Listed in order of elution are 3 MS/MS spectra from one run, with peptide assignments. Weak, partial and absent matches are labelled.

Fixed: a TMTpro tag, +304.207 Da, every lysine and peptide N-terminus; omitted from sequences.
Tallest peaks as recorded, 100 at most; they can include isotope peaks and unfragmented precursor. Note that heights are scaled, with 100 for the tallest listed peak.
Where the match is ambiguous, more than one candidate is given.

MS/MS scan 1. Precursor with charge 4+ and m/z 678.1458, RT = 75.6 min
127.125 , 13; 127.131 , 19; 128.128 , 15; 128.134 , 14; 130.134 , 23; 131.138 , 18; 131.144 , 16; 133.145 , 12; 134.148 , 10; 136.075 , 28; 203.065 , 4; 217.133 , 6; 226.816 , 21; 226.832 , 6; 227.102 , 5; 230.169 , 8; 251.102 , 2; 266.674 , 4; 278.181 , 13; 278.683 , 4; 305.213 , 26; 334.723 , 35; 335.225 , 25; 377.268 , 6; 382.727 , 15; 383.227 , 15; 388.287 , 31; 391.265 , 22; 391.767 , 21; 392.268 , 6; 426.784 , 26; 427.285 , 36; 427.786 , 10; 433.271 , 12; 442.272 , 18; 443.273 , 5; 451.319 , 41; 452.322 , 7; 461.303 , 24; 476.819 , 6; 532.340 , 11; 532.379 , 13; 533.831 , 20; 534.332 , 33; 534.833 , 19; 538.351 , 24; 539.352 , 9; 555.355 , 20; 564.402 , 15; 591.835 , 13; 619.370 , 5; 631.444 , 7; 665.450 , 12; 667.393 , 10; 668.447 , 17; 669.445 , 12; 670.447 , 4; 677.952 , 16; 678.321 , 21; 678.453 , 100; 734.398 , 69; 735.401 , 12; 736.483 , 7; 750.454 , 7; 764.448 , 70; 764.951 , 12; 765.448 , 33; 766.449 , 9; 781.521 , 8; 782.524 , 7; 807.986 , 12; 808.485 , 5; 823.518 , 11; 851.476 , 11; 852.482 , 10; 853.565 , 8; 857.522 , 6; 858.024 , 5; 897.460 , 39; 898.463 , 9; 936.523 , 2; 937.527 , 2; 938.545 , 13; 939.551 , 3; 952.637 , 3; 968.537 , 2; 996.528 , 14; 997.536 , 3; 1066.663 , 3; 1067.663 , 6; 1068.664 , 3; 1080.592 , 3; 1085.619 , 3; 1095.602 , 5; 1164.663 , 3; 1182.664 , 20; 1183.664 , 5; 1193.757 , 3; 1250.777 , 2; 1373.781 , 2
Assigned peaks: reporter (127.125), reporter (127.131), reporter (128.128), reporter (128.134), reporter (130.134), reporter (131.138), reporter (131.144), reporter (133.145), reporter (134.148), Imm-Y (136.075), internal-SD (203.065), whole tag (305.213), b2 (433.271), y1 (451.319), y1 isotope (452.322), b3 (532.340), internal-VK (532.379), y2 (564.402), y8^2+ (591.835), b4 (619.370), internal-VVK (631.444), y3 (665.450), b5 (734.398), b5 isotope (735.401), y4 (736.483), b9^2+ (764.448), b9^2+ isotope (764.951), y9^2+ (807.986), y9^2+ isotope (808.485), y5 (823.518), y10^2+ (857.522), y10^2+ isotope (858.024), b6 (897.460), b6 isotope (898.463), y6 (938.545), y6 isotope (939.551), a7 (968.537), b7 (996.528), b7 isotope (997.536), y7 (1085.619), b8 (1095.602), y8-18 (1164.663), y8 (1182.664), y8 isotope (1183.664)
Possible identities:
- AGVSDYVVKPFN[+0.9840]SATLK: firm
Calculated monoisotopic mass: 2708.5571 Da

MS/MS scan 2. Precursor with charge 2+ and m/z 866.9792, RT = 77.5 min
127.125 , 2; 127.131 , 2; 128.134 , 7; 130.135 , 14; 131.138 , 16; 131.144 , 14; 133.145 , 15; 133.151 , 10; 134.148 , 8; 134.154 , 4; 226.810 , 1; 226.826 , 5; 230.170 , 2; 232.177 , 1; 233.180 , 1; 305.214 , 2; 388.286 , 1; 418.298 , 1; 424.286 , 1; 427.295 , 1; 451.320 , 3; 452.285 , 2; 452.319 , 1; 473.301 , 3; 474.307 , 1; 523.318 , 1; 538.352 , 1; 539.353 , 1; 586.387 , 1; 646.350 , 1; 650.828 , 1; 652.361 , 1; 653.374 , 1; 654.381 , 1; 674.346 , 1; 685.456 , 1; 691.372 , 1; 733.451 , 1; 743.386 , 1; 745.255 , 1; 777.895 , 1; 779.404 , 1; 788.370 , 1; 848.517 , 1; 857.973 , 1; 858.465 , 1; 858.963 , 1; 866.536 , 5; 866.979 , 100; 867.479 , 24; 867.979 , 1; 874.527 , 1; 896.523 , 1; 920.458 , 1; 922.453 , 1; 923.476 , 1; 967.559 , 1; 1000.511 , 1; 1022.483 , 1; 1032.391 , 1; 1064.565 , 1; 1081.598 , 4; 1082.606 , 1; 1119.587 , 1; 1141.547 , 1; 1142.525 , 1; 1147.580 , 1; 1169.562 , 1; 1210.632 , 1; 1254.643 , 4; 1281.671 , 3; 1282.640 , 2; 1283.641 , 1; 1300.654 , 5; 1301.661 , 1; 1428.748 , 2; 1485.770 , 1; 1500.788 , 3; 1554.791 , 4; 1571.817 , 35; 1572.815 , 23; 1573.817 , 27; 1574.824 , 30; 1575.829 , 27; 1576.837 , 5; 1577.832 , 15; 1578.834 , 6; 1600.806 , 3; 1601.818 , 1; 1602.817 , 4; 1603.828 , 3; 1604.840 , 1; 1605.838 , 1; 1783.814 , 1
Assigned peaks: no ion series assigned
Possible identities: unidentified

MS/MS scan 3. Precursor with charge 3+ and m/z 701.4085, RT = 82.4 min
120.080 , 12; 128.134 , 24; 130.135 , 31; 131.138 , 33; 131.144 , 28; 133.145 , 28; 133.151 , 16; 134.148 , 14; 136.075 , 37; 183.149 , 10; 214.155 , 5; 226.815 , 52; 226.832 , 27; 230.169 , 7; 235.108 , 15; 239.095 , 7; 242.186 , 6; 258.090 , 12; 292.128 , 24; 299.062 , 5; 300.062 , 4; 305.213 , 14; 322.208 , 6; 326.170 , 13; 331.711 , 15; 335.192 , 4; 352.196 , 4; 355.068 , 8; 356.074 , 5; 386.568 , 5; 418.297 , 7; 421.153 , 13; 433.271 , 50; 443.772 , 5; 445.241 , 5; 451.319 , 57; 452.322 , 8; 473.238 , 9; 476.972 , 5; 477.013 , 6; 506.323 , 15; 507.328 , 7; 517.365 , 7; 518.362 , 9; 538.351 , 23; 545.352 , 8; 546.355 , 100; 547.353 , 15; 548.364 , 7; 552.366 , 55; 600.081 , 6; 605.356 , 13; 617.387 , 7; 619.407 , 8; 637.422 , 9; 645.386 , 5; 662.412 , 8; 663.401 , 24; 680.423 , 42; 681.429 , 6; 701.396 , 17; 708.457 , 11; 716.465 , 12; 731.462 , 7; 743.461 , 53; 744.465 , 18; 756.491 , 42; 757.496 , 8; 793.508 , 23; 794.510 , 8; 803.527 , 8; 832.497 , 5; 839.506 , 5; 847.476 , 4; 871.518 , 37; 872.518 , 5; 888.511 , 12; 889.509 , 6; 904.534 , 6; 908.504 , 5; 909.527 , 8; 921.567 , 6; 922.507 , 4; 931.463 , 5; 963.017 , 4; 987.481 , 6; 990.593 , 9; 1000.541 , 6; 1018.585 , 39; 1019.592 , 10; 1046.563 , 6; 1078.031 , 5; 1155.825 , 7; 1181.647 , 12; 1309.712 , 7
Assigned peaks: Imm-F (120.080), reporter (128.134), reporter (130.135), reporter (131.138), reporter (131.144), reporter (133.145), reporter (133.151), reporter (134.148), Imm-Y (136.075), internal-YQ (292.128), whole tag (305.213), internal-PLN[+0.9840] (326.170), y3-18^2+ (331.711), b1 (433.271), y1 (451.319), y1 isotope (452.322), internal-PLN[+0.9840]F (473.238), a2 (518.362), b2 (546.355), b2 isotope (547.353), y2 (552.366), y3-18 (662.412), y3-17 (663.401), y3 (680.423), y3 isotope (681.429), b4 (756.491), b4 isotope (757.496), y4 (793.508), y4 isotope (794.510), b5 (871.518), b5 isotope (872.518), y5-17 (904.534), y5 (921.567), a6 (990.593), b6 (1018.585), b6 isotope (1019.592), b7 (1181.647), b8 (1309.712)
Possible identities:
- QLPLN[+0.9840]FYQIQTK: firm
Calculated monoisotopic mass: 2101.2069 Da

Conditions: Digested with trypsin. Instrument | Orbitrap Fusion Lumos.